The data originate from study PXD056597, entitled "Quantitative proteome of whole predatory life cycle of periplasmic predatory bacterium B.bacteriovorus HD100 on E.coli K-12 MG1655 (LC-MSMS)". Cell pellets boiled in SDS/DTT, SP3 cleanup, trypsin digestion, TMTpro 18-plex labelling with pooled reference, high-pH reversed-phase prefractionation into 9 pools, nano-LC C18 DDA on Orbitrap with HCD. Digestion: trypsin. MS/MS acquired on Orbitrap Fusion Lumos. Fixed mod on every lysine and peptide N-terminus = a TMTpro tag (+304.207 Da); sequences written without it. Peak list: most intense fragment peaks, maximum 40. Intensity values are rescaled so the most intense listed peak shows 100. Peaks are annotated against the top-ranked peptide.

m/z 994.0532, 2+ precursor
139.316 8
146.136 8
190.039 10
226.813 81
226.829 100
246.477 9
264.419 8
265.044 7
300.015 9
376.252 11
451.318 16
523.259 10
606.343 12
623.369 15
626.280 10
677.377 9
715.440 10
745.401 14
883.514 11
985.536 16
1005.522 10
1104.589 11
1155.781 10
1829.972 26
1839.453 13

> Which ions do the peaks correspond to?
  451.318 y1
  985.536 p-NH3^2
  623.369 y3
  606.343 b3
  376.252 b1
  1104.589 b8
  883.514 y5
  1005.522 b7
  677.377 b4

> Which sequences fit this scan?
AETAVDNVFLGDK, confident

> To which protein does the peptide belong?
Uncharacterized protein (Bd3262, Q6MIA4), residues 281 to 293.

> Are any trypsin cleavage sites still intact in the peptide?
Missed cleavages: none.

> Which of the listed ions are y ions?
y1, y3 and y5.

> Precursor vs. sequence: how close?
The error is 0.0 ppm, given a calculated m/z of 994.0532.